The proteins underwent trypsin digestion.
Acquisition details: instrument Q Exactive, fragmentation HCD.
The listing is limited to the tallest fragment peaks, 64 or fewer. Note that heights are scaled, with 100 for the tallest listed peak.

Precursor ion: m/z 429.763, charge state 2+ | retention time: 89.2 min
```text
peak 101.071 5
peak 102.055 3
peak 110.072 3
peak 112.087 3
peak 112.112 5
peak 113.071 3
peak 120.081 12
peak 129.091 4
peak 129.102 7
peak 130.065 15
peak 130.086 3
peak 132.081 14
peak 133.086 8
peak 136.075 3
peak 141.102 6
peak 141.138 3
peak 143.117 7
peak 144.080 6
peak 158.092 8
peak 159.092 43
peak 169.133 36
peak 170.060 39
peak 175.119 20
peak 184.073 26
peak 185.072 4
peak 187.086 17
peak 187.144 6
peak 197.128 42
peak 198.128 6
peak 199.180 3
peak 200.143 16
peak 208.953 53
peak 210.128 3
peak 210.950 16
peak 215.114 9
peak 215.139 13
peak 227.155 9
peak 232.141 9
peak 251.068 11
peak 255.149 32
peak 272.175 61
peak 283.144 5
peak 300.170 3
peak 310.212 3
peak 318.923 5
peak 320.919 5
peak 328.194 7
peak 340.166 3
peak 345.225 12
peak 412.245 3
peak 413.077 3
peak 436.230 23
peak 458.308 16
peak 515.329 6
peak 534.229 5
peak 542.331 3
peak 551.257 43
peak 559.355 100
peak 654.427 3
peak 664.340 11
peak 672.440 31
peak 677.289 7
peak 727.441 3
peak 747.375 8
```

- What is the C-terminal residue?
  Arginine, R.

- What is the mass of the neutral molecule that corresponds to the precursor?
  857.511 Da, calculated as (m/z − 1.00728) × 2.

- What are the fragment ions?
  175.119 y1 | 232.141 y2 | 345.225 y3 | 458.308 y4 | 559.355 y5 | 672.440 y6 | 300.170 b2 | 158.092 y1-NH3 | 215.114 y2-NH3 | 328.194 y3-NH3 | 542.331 y5-NH3 | 654.427 y6-H2O | 272.175 a2 | 112.087 immonium R-NH3 | 159.092 immonium W

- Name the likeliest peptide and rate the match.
  * WITLIGR | 99%